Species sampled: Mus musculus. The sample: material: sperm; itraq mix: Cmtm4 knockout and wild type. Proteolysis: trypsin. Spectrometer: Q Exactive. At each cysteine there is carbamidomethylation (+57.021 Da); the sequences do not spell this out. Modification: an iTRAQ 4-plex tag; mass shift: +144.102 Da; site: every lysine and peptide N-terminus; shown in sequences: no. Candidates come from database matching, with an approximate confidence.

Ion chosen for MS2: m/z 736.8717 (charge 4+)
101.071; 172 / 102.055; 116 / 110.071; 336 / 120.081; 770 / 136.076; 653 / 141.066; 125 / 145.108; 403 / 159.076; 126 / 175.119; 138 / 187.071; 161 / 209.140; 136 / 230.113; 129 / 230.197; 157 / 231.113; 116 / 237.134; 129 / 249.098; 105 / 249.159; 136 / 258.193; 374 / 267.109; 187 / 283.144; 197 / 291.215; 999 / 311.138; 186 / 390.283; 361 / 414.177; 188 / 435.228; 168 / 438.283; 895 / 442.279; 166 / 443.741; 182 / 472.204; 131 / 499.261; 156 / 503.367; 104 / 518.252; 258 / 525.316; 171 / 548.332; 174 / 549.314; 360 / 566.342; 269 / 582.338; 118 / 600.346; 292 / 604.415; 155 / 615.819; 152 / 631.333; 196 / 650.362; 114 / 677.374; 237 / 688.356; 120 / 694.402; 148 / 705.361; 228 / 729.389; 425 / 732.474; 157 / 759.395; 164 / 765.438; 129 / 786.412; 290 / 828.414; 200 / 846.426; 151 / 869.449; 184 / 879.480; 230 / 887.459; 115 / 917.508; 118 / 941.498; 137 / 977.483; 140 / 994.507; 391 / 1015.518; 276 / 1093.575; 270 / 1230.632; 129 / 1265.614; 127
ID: LPSTGEGTQFYLFEHVDNAQQFK (confidence 99%)
PTMs: only the fixed ones; Monoisotopic mass: 2943.4647 Da; Error: -2.4 ppm; Intensity explained: 76%; Backbone bonds with an ion: 16 of 22; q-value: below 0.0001; Species: Mus musculus; Residues whose order the peaks leave open: P2-S3, T4-G5, F10-E14
Fragment assignments:
101.071; 172 [Q immonium] / 102.055; 116 [E immonium] / 110.071; 336 [H immonium] / 120.081; 770 [F immonium] / 136.076; 653 [Y immonium] / 141.066; 125 [int(TG-18)] / 145.108; 403 [whole tag] / 159.076; 126 [int(TG)] / 175.119; 138 [?] / 187.071; 161 [int(GE)] / 209.140; 136 [int(HV-28)] / 230.113; 129 [int(TQ)] / 230.197; 157 [a1] / 231.113; 116 [?] / 237.134; 129 [int(HV)] / 249.098; 105 [int(EH-18)] / 249.159; 136 [?] / 258.193; 374 [b1] / 267.109; 187 [int(EH)] / 283.144; 197 [int(FY-28)] / 291.215; 999 [y1] / 311.138; 186 [int(FY)] / 390.283; 361 [?] / 414.177; 188 [int(FEH)] / 435.228; 168 [?] / 438.283; 895 [y2] / 442.279; 166 [b3] / 443.741; 182 [?] / 472.204; 131 [int(PSTGE)] / 499.261; 156 [?] / 503.367; 104 [?] / 518.252; 258 [?] / 525.316; 171 [b4-18] / 548.332; 174 [y3-18] / 549.314; 360 [y3-17] / 566.342; 269 [y3] / 582.338; 118 [b5-18] / 600.346; 292 [b5] / 604.415; 155 [?] / 615.819; 152 [y9^2] / 631.333; 196 [?] / 650.362; 114 [?] / 677.374; 237 [y4-17] / 688.356; 120 [?] / 694.402; 148 [y4] / 705.361; 228 [?] / 729.389; 425 [b6] / 732.474; 157 [?] / 759.395; 164 [?] / 765.438; 129 [y5] / 786.412; 290 [b7] / 828.414; 200 [?] / 846.426; 151 [?] / 869.449; 184 [b8-18] / 879.480; 230 [y6] / 887.459; 115 [b8] / 917.508; 118 [?] / 941.498; 137 [?] / 977.483; 140 [y7-17] / 994.507; 391 [y7] / 1015.518; 276 [b9] / 1093.575; 270 [y8] / 1230.632; 129 [y9] / 1265.614; 127 [?]